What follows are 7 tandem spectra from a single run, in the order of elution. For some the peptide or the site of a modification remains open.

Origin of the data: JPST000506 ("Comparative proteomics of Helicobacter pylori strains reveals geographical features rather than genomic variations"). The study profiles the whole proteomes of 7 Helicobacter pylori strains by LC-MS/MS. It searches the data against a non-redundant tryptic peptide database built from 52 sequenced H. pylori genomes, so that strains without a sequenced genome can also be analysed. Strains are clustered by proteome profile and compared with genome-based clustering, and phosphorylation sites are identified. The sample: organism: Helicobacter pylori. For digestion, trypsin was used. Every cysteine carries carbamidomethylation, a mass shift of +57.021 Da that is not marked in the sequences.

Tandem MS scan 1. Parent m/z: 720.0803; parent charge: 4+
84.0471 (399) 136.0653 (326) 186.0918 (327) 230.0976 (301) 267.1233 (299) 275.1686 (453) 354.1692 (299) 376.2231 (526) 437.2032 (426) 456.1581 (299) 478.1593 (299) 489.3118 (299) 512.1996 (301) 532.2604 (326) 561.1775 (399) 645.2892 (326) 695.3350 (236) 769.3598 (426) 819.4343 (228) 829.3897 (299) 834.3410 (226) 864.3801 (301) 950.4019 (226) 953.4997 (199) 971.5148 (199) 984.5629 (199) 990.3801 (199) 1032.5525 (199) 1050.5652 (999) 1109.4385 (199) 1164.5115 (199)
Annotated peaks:
275.1686: y2 +QK
376.2231: y3 +T
489.3118: y4 +I
953.4997: y8
1050.5652: y9 +P
186.0918: b2 +AN
864.3801: b8
1032.5525: y9-H2O
645.2892: b6-NH3
84.0471: E-H2O immonium
Proposed sequence: ANAQNYTTQDFEENNSPYTAEITQK 90%
Calculated monoisotopic mass: 2876.2737 Da

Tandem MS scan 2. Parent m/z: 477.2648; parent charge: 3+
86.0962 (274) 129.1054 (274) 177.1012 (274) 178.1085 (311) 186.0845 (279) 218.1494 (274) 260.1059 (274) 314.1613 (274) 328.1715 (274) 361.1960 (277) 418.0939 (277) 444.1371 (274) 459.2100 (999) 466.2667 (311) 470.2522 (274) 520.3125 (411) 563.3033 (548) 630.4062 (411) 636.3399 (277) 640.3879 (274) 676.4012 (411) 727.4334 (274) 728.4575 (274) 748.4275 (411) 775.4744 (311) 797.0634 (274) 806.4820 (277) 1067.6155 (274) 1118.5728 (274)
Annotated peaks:
563.3033: y5
676.4012: y6 +L
775.4744: y7 +V
260.1059: b2 +MQ
459.2100: b4 +QA
129.1054: y1-H2O
328.1715: internal QQA
86.0962: L/I immonium
Proposed sequence: MQQAPVVLSTLDK 90%
Calculated monoisotopic mass: 1428.7647 Da

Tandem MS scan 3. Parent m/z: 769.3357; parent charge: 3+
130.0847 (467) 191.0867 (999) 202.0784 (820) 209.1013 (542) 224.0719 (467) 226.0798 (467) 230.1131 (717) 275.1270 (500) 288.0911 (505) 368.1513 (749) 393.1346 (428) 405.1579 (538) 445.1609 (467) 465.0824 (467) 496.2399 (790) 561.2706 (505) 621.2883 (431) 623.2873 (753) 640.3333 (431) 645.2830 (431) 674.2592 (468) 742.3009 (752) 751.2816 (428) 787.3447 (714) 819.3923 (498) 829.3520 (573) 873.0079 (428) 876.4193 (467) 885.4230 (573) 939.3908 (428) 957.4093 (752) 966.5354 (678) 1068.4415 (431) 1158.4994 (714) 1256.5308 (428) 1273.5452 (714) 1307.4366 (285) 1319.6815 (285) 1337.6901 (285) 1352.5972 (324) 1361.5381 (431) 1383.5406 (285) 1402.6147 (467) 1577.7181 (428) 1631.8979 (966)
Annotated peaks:
496.2399: y4
742.3009: y6 +MD
829.3520: y7 +S
957.4093: y8 +Q
1158.4994: y10 +SN
1273.5452: y11 +D
130.0847: y1-NH3
939.3908: y8-H2O
1256.5308: y11-NH3
1383.5406: y12-H2O
288.0911: b3-H2O
191.0867: a2
Proposed sequence: MSSNLSSVVQDSNQSMDDYAK 90%
Calculated monoisotopic mass: 2304.9838 Da

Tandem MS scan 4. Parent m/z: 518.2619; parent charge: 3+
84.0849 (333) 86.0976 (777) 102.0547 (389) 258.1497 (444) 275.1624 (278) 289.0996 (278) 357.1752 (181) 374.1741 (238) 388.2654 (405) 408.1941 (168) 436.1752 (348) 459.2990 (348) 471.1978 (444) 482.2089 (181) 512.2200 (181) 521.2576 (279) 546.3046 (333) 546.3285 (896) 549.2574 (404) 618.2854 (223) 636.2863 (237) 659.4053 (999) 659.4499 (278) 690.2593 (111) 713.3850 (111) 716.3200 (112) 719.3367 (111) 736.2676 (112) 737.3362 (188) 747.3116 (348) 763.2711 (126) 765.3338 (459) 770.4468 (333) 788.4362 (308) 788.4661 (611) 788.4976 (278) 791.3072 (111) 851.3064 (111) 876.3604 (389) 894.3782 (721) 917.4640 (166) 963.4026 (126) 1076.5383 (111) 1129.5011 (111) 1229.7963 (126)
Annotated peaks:
388.2654: y3 +IQK
459.2990: y4 +A
546.3285: y5 +S
659.4053: y6 +I
788.4661: y7 +E
549.2574: b5
636.2863: b6 +S
765.3338: b7 +E
894.3782: b8 +E
258.1497: y2-NH3
770.4468: y7-H2O
618.2854: b6-H2O
747.3116: b7-H2O
876.3604: b8-H2O
521.2576: a5
737.3362: a7
289.0996: internal CGA
436.1752: internal CGAF
84.0849: K-NH3 immonium
86.0976: L/I immonium
102.0547: E immonium
Proposed sequence: ICGAFSEEISAIQK 50%; else LCGAFSEEISAIQK 50%
These differ only by I and L, which have the same mass.

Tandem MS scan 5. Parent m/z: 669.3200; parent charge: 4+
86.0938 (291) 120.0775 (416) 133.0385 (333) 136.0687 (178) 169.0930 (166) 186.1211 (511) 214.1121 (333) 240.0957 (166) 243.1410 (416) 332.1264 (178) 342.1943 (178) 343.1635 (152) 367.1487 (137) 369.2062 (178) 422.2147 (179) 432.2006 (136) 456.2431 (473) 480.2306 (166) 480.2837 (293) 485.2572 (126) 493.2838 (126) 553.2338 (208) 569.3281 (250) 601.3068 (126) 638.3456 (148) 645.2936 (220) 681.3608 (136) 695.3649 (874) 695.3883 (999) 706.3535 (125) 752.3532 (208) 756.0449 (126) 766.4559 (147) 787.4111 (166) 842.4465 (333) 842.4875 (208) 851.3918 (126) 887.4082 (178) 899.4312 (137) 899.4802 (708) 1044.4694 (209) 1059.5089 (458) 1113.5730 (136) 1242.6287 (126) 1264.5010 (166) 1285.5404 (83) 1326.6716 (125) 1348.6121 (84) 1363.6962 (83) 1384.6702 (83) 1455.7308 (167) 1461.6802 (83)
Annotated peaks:
480.2837: y4
638.3456: y6 +GT
695.3649: y7 +G
842.4465: y8 +F
899.4802: y9 +G
1059.5089: y10 +C
1348.6121: y12 +EC
214.1121: b2 +NV
343.1635: b3 +E
456.2431: b4 +L
569.3281: b5 +I
1326.6716: b11
1455.7308: b12 +E
1044.4694: y18-H2O++
681.3608: b6-NH3
186.1211: a2
485.2572: internal ELIE
86.0938: L/I immonium
Proposed sequence: NVELIELEKEEECCGFGGTFSVK 99%
Calculated monoisotopic mass: 2673.2302 Da

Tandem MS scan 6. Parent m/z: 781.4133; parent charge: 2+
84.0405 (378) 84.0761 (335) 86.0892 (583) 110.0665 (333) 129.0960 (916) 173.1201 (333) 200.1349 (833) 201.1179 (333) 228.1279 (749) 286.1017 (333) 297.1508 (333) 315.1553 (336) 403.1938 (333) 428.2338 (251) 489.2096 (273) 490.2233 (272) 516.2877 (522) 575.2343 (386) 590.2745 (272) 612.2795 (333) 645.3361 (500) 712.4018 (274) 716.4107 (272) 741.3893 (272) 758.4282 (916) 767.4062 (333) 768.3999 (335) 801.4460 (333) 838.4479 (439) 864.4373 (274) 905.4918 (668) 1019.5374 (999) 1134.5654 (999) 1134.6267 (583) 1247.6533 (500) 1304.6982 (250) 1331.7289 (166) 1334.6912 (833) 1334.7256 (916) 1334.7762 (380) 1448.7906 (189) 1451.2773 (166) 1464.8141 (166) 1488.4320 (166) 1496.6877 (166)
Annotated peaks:
403.1938: y3 +NNR
516.2877: y4 +I
645.3361: y5 +E
758.4282: y6 +L
905.4918: y7 +F
1019.5374: y8 +N
1134.5654: y9 +D
1247.6533: y10 +I
1334.6912: y11 +S
228.1279: b2 +NI
315.1553: b3 +S
428.2338: b4 +I
741.3893: y6-NH3
297.1508: b3-H2O
200.1349: a2
Proposed sequence: NISIDNFLEINNR 50%; else NISLDNFLEINNR 50%
These differ only by I and L, which have the same mass.

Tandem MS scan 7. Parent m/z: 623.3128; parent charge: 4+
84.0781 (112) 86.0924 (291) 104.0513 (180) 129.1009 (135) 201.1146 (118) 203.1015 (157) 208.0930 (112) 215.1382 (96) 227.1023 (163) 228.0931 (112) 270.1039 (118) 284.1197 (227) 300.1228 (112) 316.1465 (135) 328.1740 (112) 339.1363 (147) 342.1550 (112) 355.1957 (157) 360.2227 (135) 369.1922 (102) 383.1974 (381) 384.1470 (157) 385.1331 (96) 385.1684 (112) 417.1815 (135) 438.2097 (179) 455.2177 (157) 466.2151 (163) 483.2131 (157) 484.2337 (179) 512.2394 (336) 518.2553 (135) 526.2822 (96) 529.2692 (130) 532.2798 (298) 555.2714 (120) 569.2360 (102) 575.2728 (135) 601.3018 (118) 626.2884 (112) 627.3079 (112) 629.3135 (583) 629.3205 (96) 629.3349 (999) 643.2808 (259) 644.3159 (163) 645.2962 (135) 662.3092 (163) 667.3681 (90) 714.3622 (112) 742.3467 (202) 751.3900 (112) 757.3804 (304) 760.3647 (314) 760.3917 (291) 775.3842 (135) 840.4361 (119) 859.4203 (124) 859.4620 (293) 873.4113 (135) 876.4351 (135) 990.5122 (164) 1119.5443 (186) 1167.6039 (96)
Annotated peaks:
360.2227: y3 +NVK
532.2798: y5 +GD
629.3205: y6 +P
760.3647: y7 +M
859.4203: y8 +V
990.5122: y9 +M
1119.5443: y10 +E
203.1015: b2 +TT
417.1815: b4 +DV
518.2553: b5 +T
575.2728: b6 +G
662.3092: b7 +S
775.3842: b8 +I
876.4351: b9 +T
129.1009: y1-H2O
742.3467: y7-H2O
601.3018: y11-NH3++
629.3135: y12-H2O++
300.1228: b3-H2O
757.3804: b8-H2O
284.1197: internal PEG
316.1465: internal TDV
328.1740: internal VMP
383.1974: internal PEGV
384.1470: internal PGDN
512.2394: internal PEGVE
643.2808: internal PEGVEM
84.0781: K-NH3 immonium
104.0513: M immonium
Proposed sequence: TTDVTGSITLPEGVEMVMPGDNVK 99%
Calculated monoisotopic mass: 2489.2029 Da